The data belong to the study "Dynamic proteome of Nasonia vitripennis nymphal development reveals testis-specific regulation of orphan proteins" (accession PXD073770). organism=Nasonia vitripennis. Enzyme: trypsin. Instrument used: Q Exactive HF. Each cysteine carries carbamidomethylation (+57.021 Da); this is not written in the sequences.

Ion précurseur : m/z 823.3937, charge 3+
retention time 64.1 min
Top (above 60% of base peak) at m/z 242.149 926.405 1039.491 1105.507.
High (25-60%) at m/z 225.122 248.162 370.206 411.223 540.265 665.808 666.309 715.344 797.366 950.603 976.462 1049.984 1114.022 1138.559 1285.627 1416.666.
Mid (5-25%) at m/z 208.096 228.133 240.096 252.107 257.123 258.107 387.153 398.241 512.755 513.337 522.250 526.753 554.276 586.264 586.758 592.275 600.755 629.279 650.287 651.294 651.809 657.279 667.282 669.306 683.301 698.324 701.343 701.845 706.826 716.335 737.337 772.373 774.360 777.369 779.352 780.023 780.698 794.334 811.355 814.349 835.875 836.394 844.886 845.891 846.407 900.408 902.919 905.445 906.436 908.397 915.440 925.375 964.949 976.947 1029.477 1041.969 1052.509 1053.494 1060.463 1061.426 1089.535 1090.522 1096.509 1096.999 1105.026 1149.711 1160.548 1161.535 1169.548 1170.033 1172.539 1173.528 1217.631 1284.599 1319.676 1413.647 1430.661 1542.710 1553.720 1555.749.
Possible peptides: {"LQQFFNHHMFVLEQEEYTK": 0.99}
Cleavages seen: 17 of 18
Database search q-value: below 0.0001
Neutral mass: 2467.159 Da
Fragment matches:
248.16	y2
411.22	y3
540.27	y4
669.31	y5
797.37	y6
926.41	y7
1039.49	y8
1138.56	y9
1285.63	y10
1416.67	y11
1553.72	y12
777.37	y12^2
845.89	y13^2
902.92	y14^2
976.46	y15^2
1049.98	y16^2
1114.02	y17^2
242.15	b2
370.21	b3
915.44	b7
1052.51	b8
526.75	b8^2
592.28	b9^2
665.81	b10^2
715.34	b11^2
836.39	b13^2
964.95	b15^2
1029.48	b16^2
1161.54	b18^2
522.25	y4-18
651.29	y5-18
779.35	y6-18
908.40	y7-18
1105.51	y17-17^2
225.12	b2-17
706.83	b11-17^2
240.10	internal-EQ-18
252.11	internal-NH
257.12	internal-QQ
258.11	internal-EQ
387.15	internal-EQE
666.31	b10^2 iso1